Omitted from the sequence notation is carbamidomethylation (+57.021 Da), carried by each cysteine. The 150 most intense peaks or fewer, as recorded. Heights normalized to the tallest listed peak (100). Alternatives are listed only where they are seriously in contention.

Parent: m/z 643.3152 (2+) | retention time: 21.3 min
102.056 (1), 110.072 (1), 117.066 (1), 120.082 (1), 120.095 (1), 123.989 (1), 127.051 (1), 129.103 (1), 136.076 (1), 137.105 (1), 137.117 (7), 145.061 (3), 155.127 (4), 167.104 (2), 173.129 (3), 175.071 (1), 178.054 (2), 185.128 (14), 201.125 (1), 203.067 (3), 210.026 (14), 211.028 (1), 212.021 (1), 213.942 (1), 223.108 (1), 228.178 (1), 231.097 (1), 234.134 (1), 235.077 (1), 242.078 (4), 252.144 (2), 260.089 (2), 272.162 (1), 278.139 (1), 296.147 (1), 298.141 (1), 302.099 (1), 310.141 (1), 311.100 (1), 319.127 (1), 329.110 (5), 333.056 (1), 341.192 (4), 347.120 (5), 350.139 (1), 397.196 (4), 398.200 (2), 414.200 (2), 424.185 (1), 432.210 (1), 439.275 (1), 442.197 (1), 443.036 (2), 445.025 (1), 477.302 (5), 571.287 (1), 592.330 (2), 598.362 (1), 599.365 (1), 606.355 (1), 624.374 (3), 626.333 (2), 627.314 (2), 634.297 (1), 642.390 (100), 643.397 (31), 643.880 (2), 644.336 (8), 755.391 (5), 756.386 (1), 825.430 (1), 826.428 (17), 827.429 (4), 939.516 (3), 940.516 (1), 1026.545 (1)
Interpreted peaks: 155.127 y1 | 341.192 y3 | 477.302 y4 | 592.330 y5 | 755.391 y6 | 826.428 y7 | 939.516 y8 | 1026.545 y9 | 571.287 y10++ | 145.061 b2 | 260.089 b3 | 347.120 b4 | 137.117 y1-H2O | 127.051 b2-H2O | 242.078 b3-H2O | 329.110 b4-H2O | 442.197 b5-H2O | 117.066 a2 | 319.127 a4 | 173.129 SI-CO internal | 175.071 SD-CO internal | 185.128 IA internal | 201.125 SI internal | 203.067 SD internal | 252.144 DK[+8.0142] internal | 272.162 SIA internal | 102.056 E immonium | 136.076 Y immonium | 827.429 y7 iso1 | 940.516 y8 iso1
Peptide call: GSDSIAYDK[+8.0142]GEK[+8.0142], almost certain
Modified residues: a heavy SILAC label on K9 and a heavy SILAC label on K12; Matched intensity: 34%; From protein: Alpha-adducin (ADD1, P35611); Observed mass: 1284.616 Da; Order not fixed by the main ion series: G1-S2, G10-E11

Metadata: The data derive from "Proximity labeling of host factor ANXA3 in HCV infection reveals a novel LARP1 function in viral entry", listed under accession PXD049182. The study looks for host proteins near annexin A3 (ANXA3) in hepatitis C virus-infected hepatoma cells, using BioID2 proximity labeling with SILAC quantification. ANXA3-BioID2 or BioID2-only cells, HCV-infected or uninfected, were biotin-labeled. The proteins had been digested by trypsin. The fragmentation method was HCD, and the measurements were made on Q Exactive.